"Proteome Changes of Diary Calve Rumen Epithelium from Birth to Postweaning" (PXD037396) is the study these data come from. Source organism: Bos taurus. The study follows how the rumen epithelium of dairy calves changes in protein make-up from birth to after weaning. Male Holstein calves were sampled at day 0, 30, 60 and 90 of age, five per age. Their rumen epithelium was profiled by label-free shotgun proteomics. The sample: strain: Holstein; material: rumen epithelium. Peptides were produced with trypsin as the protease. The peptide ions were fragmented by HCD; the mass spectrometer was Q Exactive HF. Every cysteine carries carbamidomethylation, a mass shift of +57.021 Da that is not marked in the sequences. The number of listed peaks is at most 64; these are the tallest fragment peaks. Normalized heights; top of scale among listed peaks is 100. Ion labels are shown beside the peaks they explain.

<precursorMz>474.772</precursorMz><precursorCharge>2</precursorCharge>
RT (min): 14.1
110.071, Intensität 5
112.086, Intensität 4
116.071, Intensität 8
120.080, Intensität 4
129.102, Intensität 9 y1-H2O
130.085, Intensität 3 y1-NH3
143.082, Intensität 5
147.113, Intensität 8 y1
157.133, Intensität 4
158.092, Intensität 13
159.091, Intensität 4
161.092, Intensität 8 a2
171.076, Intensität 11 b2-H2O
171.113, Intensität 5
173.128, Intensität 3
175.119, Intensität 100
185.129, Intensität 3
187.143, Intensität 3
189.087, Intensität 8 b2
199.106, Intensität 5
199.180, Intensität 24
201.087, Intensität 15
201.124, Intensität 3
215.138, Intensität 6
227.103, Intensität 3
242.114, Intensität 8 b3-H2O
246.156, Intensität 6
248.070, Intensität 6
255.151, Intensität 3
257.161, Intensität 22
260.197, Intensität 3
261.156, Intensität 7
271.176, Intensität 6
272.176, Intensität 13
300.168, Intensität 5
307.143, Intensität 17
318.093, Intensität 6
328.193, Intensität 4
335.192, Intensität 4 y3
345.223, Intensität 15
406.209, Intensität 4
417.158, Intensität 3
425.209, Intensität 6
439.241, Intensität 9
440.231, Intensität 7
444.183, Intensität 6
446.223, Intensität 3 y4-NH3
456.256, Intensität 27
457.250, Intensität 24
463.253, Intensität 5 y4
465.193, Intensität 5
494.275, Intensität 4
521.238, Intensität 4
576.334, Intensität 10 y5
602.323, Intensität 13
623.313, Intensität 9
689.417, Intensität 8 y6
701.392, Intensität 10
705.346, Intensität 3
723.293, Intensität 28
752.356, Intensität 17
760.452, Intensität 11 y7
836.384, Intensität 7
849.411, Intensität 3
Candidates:
  STALIQTSK (highly likely, 90%)
Theoretical neutral mass: 947.5288 Da | Bonds covered: 6 of 8 | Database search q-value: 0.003 | Peptide ends: one end was not made by the enzyme | Order not shown by the fragments: S1-T2, T7-S8